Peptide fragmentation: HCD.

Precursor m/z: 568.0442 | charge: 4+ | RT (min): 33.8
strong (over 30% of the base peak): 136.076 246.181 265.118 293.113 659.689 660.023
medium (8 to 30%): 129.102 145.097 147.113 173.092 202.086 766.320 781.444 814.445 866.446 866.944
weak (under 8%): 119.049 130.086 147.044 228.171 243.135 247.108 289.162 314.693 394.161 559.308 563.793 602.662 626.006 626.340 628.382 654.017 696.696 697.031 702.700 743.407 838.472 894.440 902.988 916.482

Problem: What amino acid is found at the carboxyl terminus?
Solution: K = lysine.

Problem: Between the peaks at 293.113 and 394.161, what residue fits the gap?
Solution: The two peaks differ by 101.048; this matches threonine (T), residue mass 101.048.

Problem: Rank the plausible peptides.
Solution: YETAENPRPVGQLADRPEVK [0.99]

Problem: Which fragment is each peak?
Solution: 147.113 = y1+ +K, 246.181 = y2+ +V, 628.382 = y5+ +RPE, 314.693 = y5++, 743.407 = y6+ +D, 814.445 = y7+ +A, 781.444 = y14++, 838.472 = y15++ +N, 559.308 = y15+++, 902.988 = y16++ +E, 626.006 = y17+++ +A, 659.689 = y18+++ +T, 702.700 = y19+++ +E, 293.113 = b2+ +YE, 394.161 = b3+ +T, 129.102 = y1-H2O+, 130.086 = y1-NH3+, 228.171 = y2-H2O+, 265.118 = a2+, 563.793 = p-NH3++++, 145.097 = internal TA-CO, 173.092 = internal TA, 136.076 = Imm-Y, 626.340 = y17+++ isotope, 660.023 = y18+++ isotope